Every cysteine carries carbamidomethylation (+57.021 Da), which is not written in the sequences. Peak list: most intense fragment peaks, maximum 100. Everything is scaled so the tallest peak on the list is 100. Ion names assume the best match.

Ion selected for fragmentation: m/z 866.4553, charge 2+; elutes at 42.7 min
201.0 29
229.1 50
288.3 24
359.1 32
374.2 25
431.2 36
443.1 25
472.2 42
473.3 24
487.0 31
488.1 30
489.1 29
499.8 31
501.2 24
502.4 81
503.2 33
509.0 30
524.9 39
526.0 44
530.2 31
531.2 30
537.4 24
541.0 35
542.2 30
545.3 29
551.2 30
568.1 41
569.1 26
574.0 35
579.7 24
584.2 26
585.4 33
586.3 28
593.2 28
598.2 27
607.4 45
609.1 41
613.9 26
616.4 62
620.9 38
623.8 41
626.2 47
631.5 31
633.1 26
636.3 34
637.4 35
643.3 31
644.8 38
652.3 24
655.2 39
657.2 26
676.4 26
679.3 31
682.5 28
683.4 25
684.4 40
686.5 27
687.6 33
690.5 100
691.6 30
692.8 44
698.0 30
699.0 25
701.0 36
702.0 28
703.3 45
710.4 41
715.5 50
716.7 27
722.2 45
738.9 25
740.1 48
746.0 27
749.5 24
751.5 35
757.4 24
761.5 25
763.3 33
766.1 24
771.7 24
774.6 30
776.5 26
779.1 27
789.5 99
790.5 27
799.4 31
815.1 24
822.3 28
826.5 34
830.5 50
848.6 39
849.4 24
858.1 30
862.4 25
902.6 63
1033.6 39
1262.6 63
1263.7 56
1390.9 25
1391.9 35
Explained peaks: 502.4 y4 | 690.5 y6 | 789.5 y7 | 902.6 y8 | 1033.6 y9 | 1262.6 y11 | 1390.9 y12 | 229.1 b2 | 585.4 b5 | 830.5 b7 | 682.5 b6-17 | 201.0 a2 | 503.2 y4 M+1 | 691.6 y6 M+1 | 790.5 y7 M+1 | 1263.7 y11 M+1
Candidates:
1) DLIQDNMIVGMEIIK | 0.99
Modified residues: none
Chemical formula: C75H130N18O24S2
Theoretical neutral mass: 1730.8947 Da
Precursor error: +0.8 ppm
Bonds covered: 9 of 14
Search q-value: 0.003
Observed mass: 1730.896 Da
Order taken from the database: D1-L2, G10-M11, E12-K15

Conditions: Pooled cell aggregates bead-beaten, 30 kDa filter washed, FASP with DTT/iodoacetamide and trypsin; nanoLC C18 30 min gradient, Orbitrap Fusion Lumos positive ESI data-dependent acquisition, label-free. Experimental condition: organism: enrichment culture (Acetobacterium wieringae and Comamonas sp.); material: cells; medium: H2/bicarbonate minimal medium; treatment: isoprene; time: 10 days. Cleavage enzyme: trypsin. Acquisition: HCD on Orbitrap Fusion Lumos. Fragment masses are of low resolution, good to about 0.5 m/z.